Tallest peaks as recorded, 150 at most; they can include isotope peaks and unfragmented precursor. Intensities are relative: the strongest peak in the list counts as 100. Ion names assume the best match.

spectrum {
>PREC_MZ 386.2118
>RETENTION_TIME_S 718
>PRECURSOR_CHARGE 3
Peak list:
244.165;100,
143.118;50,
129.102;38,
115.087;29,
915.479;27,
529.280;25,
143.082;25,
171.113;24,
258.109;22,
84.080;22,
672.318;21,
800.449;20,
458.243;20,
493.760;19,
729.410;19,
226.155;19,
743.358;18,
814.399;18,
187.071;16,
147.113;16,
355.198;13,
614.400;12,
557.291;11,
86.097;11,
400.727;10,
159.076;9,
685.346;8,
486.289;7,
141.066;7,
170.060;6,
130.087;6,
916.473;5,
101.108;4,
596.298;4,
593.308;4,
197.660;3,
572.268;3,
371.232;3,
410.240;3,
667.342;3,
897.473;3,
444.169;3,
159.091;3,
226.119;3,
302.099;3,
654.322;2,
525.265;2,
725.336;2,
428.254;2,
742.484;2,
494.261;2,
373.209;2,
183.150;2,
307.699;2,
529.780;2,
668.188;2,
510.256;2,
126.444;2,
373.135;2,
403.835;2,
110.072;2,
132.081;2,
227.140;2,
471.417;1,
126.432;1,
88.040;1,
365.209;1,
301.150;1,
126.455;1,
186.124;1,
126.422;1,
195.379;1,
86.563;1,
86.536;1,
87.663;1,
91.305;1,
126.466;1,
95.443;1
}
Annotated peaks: [(84.080, "imm K-NH3"), (86.097, "imm L/I"), (88.040, "imm D"), (101.108, "imm K"), (115.087, "int AA-CO"), (129.102, "y1-H2O"), (130.087, "y1-NH3"), (143.082, "int AA"), (143.118, "a2"), (147.113, "y1"), (159.076, "int AD-CO"), (171.113, "b2"), (187.071, "int AD"), (226.155, "y2-H2O"), (227.140, "y2-NH3"), (244.165, "y2"), (258.109, "int AAD"), (302.099, "int DAD"), (307.699, "y5²⁺"), (355.198, "y3-H2O"), (365.209, "y6²⁺"), (373.135, "int ADAD"), (373.209, "y3"), (400.727, "y7²⁺"), (458.243, "y8²⁺"), (486.289, "y4"), (493.760, "y9²⁺"), (494.261, "y9²⁺ M+1"), (529.280, "y10²⁺"), (529.780, "y10²⁺ M+1"), (729.410, "y6"), (800.449, "y7"), (897.473, "y8-H2O"), (915.479, "y8")]
Rank 1: VAADADKLEPK
Confidence in the match: 99%
Alternative assignments: none close
Formula: C50H85N13O18; Precursor error: +0.0 ppm; Intensity explained: 76%; Protein: Cullin-1 (SMACR_07196, A0A8S8ZRM1); Organism: Sordaria macrospora; Order not fixed by the main ion series: none

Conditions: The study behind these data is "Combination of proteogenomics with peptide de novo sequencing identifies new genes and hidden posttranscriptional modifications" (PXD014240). The sample analysed here came from Sordaria macrospora. Conditions of this sample: strain: R19027 (wild type); genotype: wild type; genome: PRJNA391581; material: mycelium; time: 7 days; medium: BMM liquid medium; method: trypsin digestion, pH 8. enzyme=trypsin.